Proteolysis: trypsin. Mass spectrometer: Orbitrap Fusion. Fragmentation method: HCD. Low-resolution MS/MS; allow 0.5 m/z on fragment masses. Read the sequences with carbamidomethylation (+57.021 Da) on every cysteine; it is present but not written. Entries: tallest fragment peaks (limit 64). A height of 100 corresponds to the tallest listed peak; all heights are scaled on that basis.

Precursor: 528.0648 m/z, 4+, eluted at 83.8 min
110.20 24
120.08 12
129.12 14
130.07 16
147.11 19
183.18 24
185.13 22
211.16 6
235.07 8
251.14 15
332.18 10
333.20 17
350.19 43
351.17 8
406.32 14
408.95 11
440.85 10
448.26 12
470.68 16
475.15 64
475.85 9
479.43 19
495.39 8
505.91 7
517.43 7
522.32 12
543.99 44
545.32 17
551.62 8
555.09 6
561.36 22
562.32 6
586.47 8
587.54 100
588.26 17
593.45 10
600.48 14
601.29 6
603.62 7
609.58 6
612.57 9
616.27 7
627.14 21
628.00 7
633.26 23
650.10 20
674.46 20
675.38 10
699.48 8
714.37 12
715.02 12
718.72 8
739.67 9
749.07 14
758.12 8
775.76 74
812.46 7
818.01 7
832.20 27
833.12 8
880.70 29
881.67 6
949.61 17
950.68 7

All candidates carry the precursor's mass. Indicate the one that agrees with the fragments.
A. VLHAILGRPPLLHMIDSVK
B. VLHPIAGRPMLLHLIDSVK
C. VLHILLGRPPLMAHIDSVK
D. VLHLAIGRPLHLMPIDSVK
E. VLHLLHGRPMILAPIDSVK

It's B: VLHPIAGRPMLLHLIDSVK. The matched b and y ions number 13 for A, 19 for B, 11 for C, 13 for D and 12 for E.

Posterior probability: 99%
Assignments:
587.54  y_16 3+
775.76  y_14 2+
350.19  b_3
880.70  y_16 2+
832.20  y_15 2+
110.20  immonium H
633.26  y_11 2+ or y_17 3+
561.36  y_5
185.13  a_2
650.10  b_12 2+
674.46  y_6
147.11  y_1
333.20  y_3
130.07  y_1-NH3
406.32  y_7 2+
129.12  y_1-H2O
448.26  y_4
675.38  y_6 isotope
593.45  b_11 2+
332.18  b_3-H2O
718.72  b_13 2+
351.17  b_3 isotope
562.32  y_5 isotope